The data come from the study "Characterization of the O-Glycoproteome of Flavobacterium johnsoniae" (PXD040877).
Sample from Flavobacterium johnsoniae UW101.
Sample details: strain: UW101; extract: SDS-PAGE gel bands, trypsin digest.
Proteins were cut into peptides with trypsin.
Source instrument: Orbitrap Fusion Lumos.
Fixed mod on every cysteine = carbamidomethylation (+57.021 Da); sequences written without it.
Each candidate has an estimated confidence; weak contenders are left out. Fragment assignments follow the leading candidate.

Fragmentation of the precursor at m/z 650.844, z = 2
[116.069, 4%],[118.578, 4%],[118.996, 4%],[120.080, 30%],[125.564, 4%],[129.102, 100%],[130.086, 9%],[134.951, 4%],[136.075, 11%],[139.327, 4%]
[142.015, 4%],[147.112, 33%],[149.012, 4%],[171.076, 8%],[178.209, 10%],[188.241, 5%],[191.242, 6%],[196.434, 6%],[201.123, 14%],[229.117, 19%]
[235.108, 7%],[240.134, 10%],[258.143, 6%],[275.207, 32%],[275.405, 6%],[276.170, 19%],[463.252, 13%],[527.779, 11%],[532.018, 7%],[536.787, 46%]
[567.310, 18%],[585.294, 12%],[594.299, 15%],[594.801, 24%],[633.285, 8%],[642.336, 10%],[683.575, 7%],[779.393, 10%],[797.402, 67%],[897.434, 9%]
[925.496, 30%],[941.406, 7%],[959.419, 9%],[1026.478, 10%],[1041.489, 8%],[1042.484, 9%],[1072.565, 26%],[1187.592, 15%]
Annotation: 120.080 [imm. F], 129.102 [y1-H2O], 130.086 [y1-NH3], 136.075 [imm. Y], 147.112 [y1], 201.123 [a2], 229.117 [b2], 240.134 [internal-EK-H2O], 258.143 [internal-EK], 275.207 [y2], 276.170 [internal-FK], 463.252 [y7^2], 527.779 [y8-H2O^2], 536.787 [y8^2], 567.310 [y4], 585.294 [y9-H2O^2], 594.299 [y9^2], 779.393 [y6-H2O], 797.402 [y6], 897.434 [b7], 925.496 [y7], 1026.478 [b8], 1072.565 [y8], 1187.592 [y9]
Possible sequences:
1) IDFKTEYEKK: 99%
Mods: none
Elemental formula: C60H93N13O19
Calculated monoisotopic mass: 1299.6711 Da
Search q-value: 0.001
Protein match: Carboxypeptidase-like regulatory domain-containing protein (Fjoh_0576, A5FMF7)
Measured neutral mass: 1299.673 Da